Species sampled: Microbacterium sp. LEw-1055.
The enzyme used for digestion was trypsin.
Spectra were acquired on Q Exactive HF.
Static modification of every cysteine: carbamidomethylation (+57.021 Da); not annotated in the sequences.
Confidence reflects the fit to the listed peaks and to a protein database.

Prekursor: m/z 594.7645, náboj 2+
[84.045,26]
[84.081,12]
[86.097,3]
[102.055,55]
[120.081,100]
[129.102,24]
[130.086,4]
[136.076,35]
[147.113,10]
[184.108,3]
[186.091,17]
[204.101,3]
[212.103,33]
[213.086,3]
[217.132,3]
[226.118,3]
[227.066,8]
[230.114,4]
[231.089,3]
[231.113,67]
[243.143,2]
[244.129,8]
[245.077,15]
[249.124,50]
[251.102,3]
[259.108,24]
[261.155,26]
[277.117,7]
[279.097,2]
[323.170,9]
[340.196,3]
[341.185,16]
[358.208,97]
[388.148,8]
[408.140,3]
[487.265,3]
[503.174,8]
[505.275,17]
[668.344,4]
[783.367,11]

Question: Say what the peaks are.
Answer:
y1	147.113
y2	261.155
y3	358.208
y4	505.275
y5	668.344
y6	783.367
b2	277.117
y1-H2O	129.102
y1-NH3	130.086
y2-H2O	243.143
y2-NH3	244.129
y3-H2O	340.196
y3-NH3	341.185
y4-H2O	487.265
b2-H2O	259.108
b3-H2O	388.148
b4-H2O	503.174
a1	102.055
a2	249.124
int. PN-CO	184.108
int. PN	212.103
int. ED-H2O	227.066
int. ED	245.077
int. DY-CO	251.102
int. DY	279.097
int. EDY	408.140
immonium E-H2O	84.045
immonium K-NH3	84.081
immonium F	120.081
immonium Y	136.076

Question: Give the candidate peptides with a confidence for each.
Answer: EFEDYFPNK
Reliability: 0.99

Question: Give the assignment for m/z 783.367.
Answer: Assignment for m/z 783.367: y6, i.e. the last 6 residues (DYFPNK), charge 1+.

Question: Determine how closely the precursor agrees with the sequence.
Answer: Taking 594.7640 as the calculated m/z, the error equals +0.8 ppm.

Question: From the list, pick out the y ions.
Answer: y1, y2, y3, y4, y5 and y6.

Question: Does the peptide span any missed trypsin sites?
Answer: No site was missed.